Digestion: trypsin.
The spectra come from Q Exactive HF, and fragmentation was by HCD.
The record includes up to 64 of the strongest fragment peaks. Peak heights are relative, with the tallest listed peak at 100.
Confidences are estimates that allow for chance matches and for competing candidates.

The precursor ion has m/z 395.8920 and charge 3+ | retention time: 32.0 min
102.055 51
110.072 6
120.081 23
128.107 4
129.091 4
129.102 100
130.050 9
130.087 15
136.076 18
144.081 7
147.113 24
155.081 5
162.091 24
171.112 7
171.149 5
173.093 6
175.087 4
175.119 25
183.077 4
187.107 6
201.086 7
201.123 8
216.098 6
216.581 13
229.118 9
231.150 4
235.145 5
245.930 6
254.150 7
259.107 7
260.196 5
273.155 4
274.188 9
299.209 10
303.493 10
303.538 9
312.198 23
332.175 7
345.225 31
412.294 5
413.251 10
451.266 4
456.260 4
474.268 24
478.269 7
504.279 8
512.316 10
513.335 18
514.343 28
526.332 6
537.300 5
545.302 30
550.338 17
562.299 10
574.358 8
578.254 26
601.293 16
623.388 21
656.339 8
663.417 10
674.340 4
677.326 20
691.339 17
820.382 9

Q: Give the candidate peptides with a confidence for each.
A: NKLGVEAEAVR
Probability correct: 99%

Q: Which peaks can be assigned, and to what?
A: imm. E at 102.055 | y1+ at 175.119 | y5++ at 273.155 | y2+ at 274.188 | y3+ at 345.225 | b4+ at 413.251 | y4-H2O+ at 456.260 | y4+ at 474.268 | b5+ at 512.316 | y5+ at 545.302 | y6-H2O+ at 656.339 | y6+ at 674.340

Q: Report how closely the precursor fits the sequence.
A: Error in ppm: +2.4 (calculated m/z 395.8911).

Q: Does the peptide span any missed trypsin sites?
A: The sequence shows 1: after K2.